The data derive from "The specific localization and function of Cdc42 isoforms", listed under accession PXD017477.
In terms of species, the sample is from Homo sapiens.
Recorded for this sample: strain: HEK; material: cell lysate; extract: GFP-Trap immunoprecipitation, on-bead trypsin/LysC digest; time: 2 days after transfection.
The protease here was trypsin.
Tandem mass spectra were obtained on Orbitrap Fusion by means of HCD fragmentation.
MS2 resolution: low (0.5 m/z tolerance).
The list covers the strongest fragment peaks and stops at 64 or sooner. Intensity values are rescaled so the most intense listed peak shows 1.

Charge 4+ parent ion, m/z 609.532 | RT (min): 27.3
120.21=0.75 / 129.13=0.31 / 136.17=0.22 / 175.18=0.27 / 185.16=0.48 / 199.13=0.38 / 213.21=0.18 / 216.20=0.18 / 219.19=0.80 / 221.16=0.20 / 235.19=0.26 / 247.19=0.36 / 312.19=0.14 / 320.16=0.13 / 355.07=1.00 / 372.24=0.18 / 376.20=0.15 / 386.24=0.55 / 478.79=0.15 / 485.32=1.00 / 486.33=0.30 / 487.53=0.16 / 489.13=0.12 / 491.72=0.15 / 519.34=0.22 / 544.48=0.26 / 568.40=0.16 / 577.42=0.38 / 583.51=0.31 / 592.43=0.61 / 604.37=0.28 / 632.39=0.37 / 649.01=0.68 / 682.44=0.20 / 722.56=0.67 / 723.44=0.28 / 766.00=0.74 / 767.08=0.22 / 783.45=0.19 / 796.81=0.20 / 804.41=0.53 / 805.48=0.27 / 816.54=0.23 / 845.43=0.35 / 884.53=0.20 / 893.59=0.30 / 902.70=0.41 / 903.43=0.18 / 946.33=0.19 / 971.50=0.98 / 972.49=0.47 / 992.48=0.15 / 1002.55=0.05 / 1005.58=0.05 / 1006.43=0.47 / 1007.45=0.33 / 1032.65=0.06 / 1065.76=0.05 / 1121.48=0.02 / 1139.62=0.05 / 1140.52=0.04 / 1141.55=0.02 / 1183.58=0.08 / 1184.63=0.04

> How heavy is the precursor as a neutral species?
Multiplying (m/z − 1.00728) by 4 gives a neutral mass of 2434.099 Da.

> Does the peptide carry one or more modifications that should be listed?
No, none.

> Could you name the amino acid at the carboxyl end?
It is arginine (R).

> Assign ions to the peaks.
175.18 -> y1 | 312.19 -> y2 | 845.43 -> y9 | 491.72 -> y10(2+) | 1183.58 -> y12 | 592.43 -> y12(2+) | 649.01 -> y13(2+) | 722.56 -> y14(2+) | 766.00 -> y15(2+) | 816.54 -> y16(2+) | 902.70 -> y18(2+) | 136.17 -> b3(2+) | 386.24 -> b4 | 485.32 -> b5 | 632.39 -> b6 | 804.41 -> b8 | 992.48 -> b10 | 1139.62 -> b11 | 1121.48 -> b11-H2O | 129.13 -> a1 | 604.37 -> a6 | 120.21 -> imm(F) | 486.33 -> b5+i | 805.48 -> b8+i | 1184.63 -> y12+i

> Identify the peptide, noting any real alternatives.
  RGGDVFGDTSFLSNHGGSSGSTHR 0.99

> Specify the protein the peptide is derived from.
Cdc42 effector protein 1 (CDC42EP1, Q00587), residues 53 to 76.